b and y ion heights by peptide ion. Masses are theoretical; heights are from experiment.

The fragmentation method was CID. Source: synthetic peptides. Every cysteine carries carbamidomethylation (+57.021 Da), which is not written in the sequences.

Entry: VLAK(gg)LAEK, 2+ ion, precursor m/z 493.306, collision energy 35
147.113	3.0% (y1)
213.160	25.0% (b2)
276.155	10.0% (y2)
284.197	7.0% (b3)
347.193	14.0% (y3)
351.711	1.0% (y5^2+)
355.732	2.0% (b6^2+)
387.229	34.0% (y6^2+)
443.771	25.0% (y7^2+)
460.277	19.0% (y4)
526.335	8.0% (b4)
639.419	10.0% (b5)
702.414	20.0% (y5)
710.456	12.0% (b6)
773.452	100.0% (y6)
839.499	17.0% (b7)
886.536	6.0% (y7)

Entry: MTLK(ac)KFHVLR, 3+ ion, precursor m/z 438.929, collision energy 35
175.119	2.0% (y1)
233.095	7.0% (b2)
262.669	3.0% (y4^2+)
288.203	3.0% (y2)
336.203	4.0% (y5^2+)
387.271	9.0% (y3)
400.250	6.0% (y6^2+)
464.757	4.0% (b7^2+)
485.303	31.0% (y7^2+)
514.292	2.0% (b8^2+)
516.285	1.0% (b4)
524.330	6.0% (y4)
541.845	65.0% (y8^2+)
570.834	1.0% (b9^2+)
592.369	100.0% (y9^2+)
671.399	5.0% (y5)
799.494	4.0% (y6)

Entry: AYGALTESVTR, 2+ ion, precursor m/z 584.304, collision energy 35
175.119	2.0% (y1)
235.108	15.0% (b2)
276.167	10.0% (y2)
292.129	19.0% (b3)
363.166	23.0% (b4)
375.235	8.0% (y3)
403.224	2.0% (y7^2+)
462.267	25.0% (y4)
467.254	5.0% (y9^2+)
476.250	40.0% (b5)
548.785	10.0% (y10^2+)
577.298	6.0% (b6)
591.310	27.0% (y5)
692.357	100.0% (y6)
706.341	9.0% (b7)
793.373	4.0% (b8)
805.441	65.0% (y7)
876.479	9.0% (y8)
892.441	4.0% (b9)
933.500	64.0% (y9)
993.489	3.0% (b10)

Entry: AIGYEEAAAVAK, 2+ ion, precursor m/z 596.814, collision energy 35
185.128	6.0% (b2)
218.150	8.0% (y2)
242.150	6.0% (b3)
317.218	6.0% (y3)
388.255	12.0% (y4)
394.711	3.0% (y8^2+)
405.213	9.0% (b4)
459.293	9.0% (y5)
476.243	3.0% (y9^2+)
504.753	9.0% (y10^2+)
530.330	23.0% (y6)
534.256	14.0% (b5)
561.295	11.0% (y11^2+)
659.372	22.0% (y7)
663.298	4.0% (b6)
734.336	4.0% (b7)
788.415	58.0% (y8)
805.373	10.0% (b8)
876.410	8.0% (b9)
951.478	12.0% (y9)
975.478	18.0% (b10)
1008.500	100.0% (y10)
1046.515	4.0% (b11)

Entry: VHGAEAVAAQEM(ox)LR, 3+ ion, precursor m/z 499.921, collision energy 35
175.119	17.0% (y1)
247.622	2.0% (b5^2+)
282.644	4.0% (y4^2+)
283.140	4.0% (b6^2+)
288.203	20.0% (y2)
332.674	34.0% (b7^2+)
346.673	29.0% (y5^2+)
365.193	6.0% (b4)
368.193	91.0% (b8^2+)
382.192	58.0% (y6^2+)
403.711	100.0% (b9^2+)
417.711	55.0% (y7^2+)
435.238	28.0% (y3)
467.245	7.0% (y8^2+)
467.741	52.0% (b10^2+)
532.262	36.0% (b11^2+)
564.281	70.0% (y4)
565.273	50.0% (b6)
567.285	8.0% (y10^2+)
602.803	2.0% (y11^2+)
605.780	12.0% (b12^2+)
631.314	4.0% (y12^2+)
662.322	42.0% (b13^2+)
664.341	58.0% (b7)
692.340	68.0% (y5)
699.843	2.0% (y13^2+)
735.378	40.0% (b8)
763.377	30.0% (y6)
806.416	11.0% (b9)
834.414	14.0% (y7)
934.474	2.0% (b10)

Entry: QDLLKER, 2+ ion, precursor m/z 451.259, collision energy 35
329.716	50.0% (y5^2+)
432.257	100.0% (y3)
545.341	50.0% (y4)
658.425	100.0% (y5)

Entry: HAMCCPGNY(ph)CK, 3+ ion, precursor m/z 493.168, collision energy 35
147.113	1.0% (y1)
209.103	2.0% (b2)
250.591	8.0% (b4^2+)
307.143	2.0% (y2)
330.606	17.0% (b5^2+)
332.612	2.0% (y4^2+)
340.144	5.0% (b3)
379.133	7.0% (b6^2+)
407.643	17.0% (b7^2+)
409.649	100.0% (y6^2+)
464.665	12.0% (b8^2+)
500.174	7.0% (b4)
550.173	12.0% (y3)
569.679	4.0% (y8^2+)
586.180	8.0% (b9^2+)
660.205	68.0% (b5)
664.216	14.0% (y4)
666.195	5.0% (b10^2+)
721.237	11.0% (y5)
814.279	1.0% (b7)
818.290	42.0% (y6)

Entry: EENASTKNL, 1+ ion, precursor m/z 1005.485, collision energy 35
373.135	5.8% (b3)
374.240	29.1% (y3)
444.173	15.1% (b4)
475.287	37.2% (y4)
531.205	10.5% (b5)
562.320	41.9% (y5)
632.252	27.9% (b6)
633.357	23.3% (y6)
747.400	57.0% (y7)
760.347	36.0% (b7)
874.390	100.0% (b8)
876.442	23.3% (y8)

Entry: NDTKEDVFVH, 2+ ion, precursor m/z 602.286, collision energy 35
230.077	10.0% (b2)
255.145	11.0% (y2)
331.125	5.0% (b3)
352.148	1.0% (b6^2+)
373.179	2.0% (y6^2+)
401.682	3.0% (b7^2+)
402.214	14.0% (y3)
437.227	8.0% (y7^2+)
459.220	5.0% (b4)
475.217	5.0% (b8^2+)
487.751	100.0% (y8^2+)
501.282	25.0% (y4)
524.751	9.0% (b9^2+)
545.264	23.0% (y9^2+)
588.262	24.0% (b5)
616.309	12.0% (y5)
703.289	27.0% (b6)
745.352	38.0% (y6)
802.358	20.0% (b7)
873.446	18.0% (y7)
949.426	12.0% (b8)
974.494	10.0% (y8)
1048.495	61.0% (b9)